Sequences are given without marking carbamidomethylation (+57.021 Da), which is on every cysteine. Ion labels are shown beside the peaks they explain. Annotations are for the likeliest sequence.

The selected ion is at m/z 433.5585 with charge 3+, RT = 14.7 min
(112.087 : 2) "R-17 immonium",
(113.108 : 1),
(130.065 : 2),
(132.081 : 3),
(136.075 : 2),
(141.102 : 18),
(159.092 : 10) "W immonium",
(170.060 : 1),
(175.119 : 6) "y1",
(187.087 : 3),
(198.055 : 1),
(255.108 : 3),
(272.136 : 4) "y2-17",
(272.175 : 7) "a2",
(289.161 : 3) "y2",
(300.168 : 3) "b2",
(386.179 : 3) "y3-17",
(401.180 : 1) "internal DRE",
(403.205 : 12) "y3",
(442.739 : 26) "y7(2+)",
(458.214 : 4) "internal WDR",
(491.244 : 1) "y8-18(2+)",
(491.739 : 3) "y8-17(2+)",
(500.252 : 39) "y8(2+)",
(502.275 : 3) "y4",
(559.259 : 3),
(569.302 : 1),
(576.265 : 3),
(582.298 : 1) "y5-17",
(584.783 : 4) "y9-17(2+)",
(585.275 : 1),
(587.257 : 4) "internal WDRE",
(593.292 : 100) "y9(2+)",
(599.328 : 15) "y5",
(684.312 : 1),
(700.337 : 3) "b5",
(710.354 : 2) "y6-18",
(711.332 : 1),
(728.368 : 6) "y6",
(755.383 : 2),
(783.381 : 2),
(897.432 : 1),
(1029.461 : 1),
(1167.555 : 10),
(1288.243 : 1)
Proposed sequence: IWDREPVNNR, 99%
Theoretical neutral mass: 1297.6527 Da | From protein: Cysteine protease (SMACR_08321, A0A8S8ZN70) | Position in protein: 47-56 | Organism: Sordaria macrospora | Measured neutral mass: 1297.654 Da

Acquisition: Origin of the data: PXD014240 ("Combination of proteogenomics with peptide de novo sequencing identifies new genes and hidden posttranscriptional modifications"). In terms of species, the sample is from Sordaria macrospora. Recorded for this sample: strain: R19027 (wild type); genotype: wild type; genome: PRJNA391581; material: mycelium; time: 7 days; medium: BMM liquid medium; method: trypsin digestion, pH 8. Digested with trypsin.